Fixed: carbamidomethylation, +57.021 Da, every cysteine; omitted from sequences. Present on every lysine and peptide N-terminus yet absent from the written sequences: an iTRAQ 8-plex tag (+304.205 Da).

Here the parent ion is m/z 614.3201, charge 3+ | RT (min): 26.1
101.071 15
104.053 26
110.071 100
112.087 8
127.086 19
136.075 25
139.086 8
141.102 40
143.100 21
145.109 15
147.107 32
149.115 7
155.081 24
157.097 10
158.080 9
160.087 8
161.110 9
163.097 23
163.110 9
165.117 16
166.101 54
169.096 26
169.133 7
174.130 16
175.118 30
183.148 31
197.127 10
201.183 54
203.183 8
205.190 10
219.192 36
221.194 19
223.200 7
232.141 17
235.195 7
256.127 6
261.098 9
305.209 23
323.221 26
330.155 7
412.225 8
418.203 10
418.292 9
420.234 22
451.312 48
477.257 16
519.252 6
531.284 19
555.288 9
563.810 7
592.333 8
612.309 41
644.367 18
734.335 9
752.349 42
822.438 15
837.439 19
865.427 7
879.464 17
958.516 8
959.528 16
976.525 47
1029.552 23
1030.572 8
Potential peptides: {"DGMSGLPGPIGPP[Oxidation]GP[Oxidation]R": "long shot", "DGMSGLPGPIGP[Oxidation]P[Oxidation]GPR": "long shot"}
Peak identities, taking the likeliest candidate:
976.525: y10
752.349: b5
612.309: y6
175.118: y1
104.053: imm. M
136.075: y2-NH3++
305.209: tag ion
420.234: b1
837.439: a6
879.464: y9
477.257: b2
822.438: y8
734.335: b5-H2O
555.288: y5
112.087: imm. R-NH3
865.427: b6

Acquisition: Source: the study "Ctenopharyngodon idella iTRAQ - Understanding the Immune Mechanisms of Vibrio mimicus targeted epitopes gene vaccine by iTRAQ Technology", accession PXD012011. Sample: Ctenopharyngodon idella. Enzymatic digestion was performed using trypsin. The peptides were measured on Q Exactive.